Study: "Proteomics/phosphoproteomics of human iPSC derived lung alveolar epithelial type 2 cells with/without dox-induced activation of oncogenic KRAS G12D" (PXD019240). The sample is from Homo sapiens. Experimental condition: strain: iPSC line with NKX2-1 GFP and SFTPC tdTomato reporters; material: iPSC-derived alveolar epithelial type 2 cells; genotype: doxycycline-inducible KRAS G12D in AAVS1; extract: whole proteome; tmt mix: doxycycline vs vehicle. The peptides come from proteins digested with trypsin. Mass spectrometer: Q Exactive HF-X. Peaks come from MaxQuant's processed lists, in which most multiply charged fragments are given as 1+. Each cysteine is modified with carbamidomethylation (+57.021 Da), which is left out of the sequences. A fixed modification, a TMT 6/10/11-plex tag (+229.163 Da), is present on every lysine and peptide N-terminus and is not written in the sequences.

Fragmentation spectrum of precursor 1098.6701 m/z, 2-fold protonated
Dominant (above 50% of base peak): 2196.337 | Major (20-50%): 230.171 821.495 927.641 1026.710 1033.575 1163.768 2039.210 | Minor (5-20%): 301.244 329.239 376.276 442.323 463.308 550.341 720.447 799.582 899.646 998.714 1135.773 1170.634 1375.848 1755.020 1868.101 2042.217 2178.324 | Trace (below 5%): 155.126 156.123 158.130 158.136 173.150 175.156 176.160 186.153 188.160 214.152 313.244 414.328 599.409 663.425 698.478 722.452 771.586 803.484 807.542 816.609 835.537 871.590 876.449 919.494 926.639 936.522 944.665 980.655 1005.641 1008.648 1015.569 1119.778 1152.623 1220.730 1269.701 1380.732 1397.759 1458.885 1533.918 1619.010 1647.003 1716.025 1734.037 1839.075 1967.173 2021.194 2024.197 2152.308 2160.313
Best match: VLKQVHPDTGISSK
Confidence: 99%
Next best: none found
PTMs: only the fixed ones
Calculated monoisotopic mass: 2195.3246 Da
Mass error: +0.5 ppm
Share of listed intensity explained: 84%
Cleavages seen: 13 of 13
Order not fixed by the main ion series: none
Explained peaks:
| m/z | ion |
|---|---|
| 230.171 | tag ion |
| 301.244 | a1+ |
| 329.239 | b1+ |
| 376.276 | y1+ |
| 414.328 | a2+ |
| 442.323 | b2+ |
| 463.308 | y2+ |
| 550.341 | y3+ |
| 599.409 | int LKQ |
| 663.425 | y4+ |
| 698.478 | int LKQV |
| 720.447 | y5+ |
| 722.452 | int KQVH |
| 771.586 | a3+ |
| 799.582 | b3+ |
| 803.484 | y6-H2O+ |
| 821.495 | y6+ |
| 899.646 | a4+ |
| 919.494 | y7-NH3+ |
| 927.641 | b4+ |
| 936.522 | y7+ |
| 998.714 | a5+ |
| 1015.569 | y8-H2O+ |
| 1026.710 | b5+ |
| 1033.575 | y8+ |
| 1135.773 | a6+ |
| 1152.623 | y9-H2O+ |
| 1163.768 | b6+ |
| 1170.634 | y9+ |
| 1269.701 | y10+ |
| 1375.848 | b8+ |
| 1380.732 | y11-NH3+ |
| 1397.759 | y11+ |
| 1458.885 | b9-H2O+ |
| 1533.918 | b10+ |
| 1619.010 | a11+ |
| 1647.003 | b11+ |
| 1716.025 | b12-H2O+ |
| 1734.037 | b12+ |
| 1755.020 | y12+ |
| 1868.101 | y13+ |
| 2196.337 | precursor+ |